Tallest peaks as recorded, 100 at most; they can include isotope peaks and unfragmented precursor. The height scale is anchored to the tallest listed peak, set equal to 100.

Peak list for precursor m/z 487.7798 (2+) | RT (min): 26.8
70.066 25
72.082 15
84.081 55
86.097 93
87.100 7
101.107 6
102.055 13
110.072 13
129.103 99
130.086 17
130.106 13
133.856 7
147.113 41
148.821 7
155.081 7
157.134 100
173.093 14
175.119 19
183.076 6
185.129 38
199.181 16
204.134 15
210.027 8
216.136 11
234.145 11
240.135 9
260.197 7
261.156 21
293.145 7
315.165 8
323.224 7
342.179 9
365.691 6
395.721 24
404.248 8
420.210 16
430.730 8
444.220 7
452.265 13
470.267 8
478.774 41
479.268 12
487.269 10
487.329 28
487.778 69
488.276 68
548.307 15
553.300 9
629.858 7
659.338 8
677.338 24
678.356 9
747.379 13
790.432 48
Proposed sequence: AILEKSEGK (very high)
Calculated mass: 973.5444 Da; Precursor error: +0.7 ppm; Bonds covered: 6 of 8; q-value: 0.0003; Residues the ladder does not order: L3-E4, S6-E7
Peaks accounted for: 84.081: Imm-K-17, 86.097: Imm-L/I, 87.100: Imm-L/I M+1, 101.107: Imm-K, 102.055: Imm-E, 129.103: y(1)-18, 130.086: y(1)-17, 130.106: y(1)-18 M+1, 147.113: y(1), 157.134: a(2), 185.129: b(2), 204.134: y(2), 216.136: int. KS, 315.165: y(3)-18, 395.721: y(7)^2+, 420.210: y(4), 452.265: y(8)^2+, 478.774: precursor-18^2+, 479.268: precursor-17^2+, 487.778: precursor^2+, 488.276: precursor^2+ M+1, 548.307: y(5), 659.338: y(6)-18, 790.432: y(7)

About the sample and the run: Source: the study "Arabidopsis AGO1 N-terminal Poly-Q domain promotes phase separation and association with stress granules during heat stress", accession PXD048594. Sampled organism(s): Arabidopsis thaliana. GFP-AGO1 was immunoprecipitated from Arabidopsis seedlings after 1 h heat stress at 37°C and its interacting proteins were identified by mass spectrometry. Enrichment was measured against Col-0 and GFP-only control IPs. Sample conditions: material: seedlings, GFP immunoprecipitate. Proteins were cut into peptides with trypsin. Instrument | Q Exactive Plus.